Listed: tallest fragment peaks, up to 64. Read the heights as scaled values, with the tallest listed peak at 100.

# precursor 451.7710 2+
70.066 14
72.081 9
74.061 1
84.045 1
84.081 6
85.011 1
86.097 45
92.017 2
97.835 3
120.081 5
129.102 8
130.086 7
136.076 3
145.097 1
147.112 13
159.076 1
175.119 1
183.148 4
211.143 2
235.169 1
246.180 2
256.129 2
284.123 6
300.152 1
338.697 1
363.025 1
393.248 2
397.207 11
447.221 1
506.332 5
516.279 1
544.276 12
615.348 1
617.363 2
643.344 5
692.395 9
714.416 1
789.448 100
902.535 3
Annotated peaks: 789.448 (y6), 86.097 (imm. L/I), 70.066 (imm. P), 147.112 (y1), 544.276 (int(PE(+57.02)LF)), 397.207 (b3), 692.395 (y5), 72.081 (imm. V), 129.102 (y1-18), 130.086 (y1-17), 84.081 (imm. K-17), 284.123 (int(PE(+57.02))), 643.344 (int(PE(+57.02)LFV)), 120.081 (imm. F), 506.332 (y4), 183.148 (a2), 902.535 (precursor), 256.129 (int(PE(+57.02)-28)), 246.180 (y2), 393.248 (y3), 211.143 (b2), 300.152 (int(E(+57.02)L)), 447.221 (int(E(+57.02)LF))
Sequences that fit:
- LPE(+57.02)LFVK, 90%
Modified residues: carbamidomethylation on E3
Chemical formula: C44H71N9O11
Matched intensity: 91%
From protein: S1/P1 Nuclease (SAMN05444388_110104, A0A1M5SRC4)
Residues: 174-180
Organism: Flavobacterium johnsoniae
Measured neutral mass: 901.527 Da
Order not fixed by the main ion series: none

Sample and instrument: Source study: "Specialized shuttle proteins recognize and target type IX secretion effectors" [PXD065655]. Species: Flavobacterium johnsoniae. The sample: strain: CJ1827 (streptomycin-resistant derivative of ATCC 17061); material: cell lysate; medium: Casitone Yeast Extract (CYE); extract: anti-GFP co-immunoprecipitation after DSSO cross-linking. Protease used: trypsin. MS instrument: Q Exactive Plus. Note that fragments of known charge are reported as if singly charged.